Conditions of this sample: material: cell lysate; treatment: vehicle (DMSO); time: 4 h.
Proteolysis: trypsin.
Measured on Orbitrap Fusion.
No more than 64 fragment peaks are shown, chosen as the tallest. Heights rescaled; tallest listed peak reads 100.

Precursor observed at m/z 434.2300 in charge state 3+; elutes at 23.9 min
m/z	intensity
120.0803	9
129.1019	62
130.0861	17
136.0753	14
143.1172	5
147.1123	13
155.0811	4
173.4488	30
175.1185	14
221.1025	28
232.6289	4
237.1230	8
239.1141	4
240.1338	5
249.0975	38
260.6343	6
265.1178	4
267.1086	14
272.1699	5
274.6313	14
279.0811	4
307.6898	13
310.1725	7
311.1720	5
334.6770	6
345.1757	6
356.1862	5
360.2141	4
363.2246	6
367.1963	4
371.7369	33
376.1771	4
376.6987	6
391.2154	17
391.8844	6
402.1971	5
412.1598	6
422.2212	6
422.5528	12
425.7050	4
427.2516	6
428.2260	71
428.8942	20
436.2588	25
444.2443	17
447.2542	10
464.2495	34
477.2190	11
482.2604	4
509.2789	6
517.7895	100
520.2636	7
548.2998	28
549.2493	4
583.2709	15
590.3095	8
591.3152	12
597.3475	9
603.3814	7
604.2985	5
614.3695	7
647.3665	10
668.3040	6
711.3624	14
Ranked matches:
- EHYEKPSVRR	0.99
Modifications: none
Molecular formula: C56H89N19O17
Theoretical neutral mass: 1299.6684 Da
Matched intensity: 44%
Cleavages seen: 6 of 9
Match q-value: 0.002
Precursor neutral mass: 1299.668 Da
Stretches of unproven order: P6-R9
Peaks accounted for: y8^2 at 517.7895; prec-H2O^3 at 428.2260; b2-H2O at 249.0975; y6^2 at 371.7369; y7^2 at 436.2588; y9^3 at 391.2154; b2 at 267.1086; y1 at 175.1185; imm Y at 136.0753; y5^2 at 307.6898; b8-NH3^2 at 477.2190; y5-NH3 at 597.3475; y5 at 614.3695; b3-H2O at 412.1598; y7-H2O^2 at 427.2516; y6-NH3^2 at 363.2246; y8-NH3^2 at 509.2789; a2 at 239.1141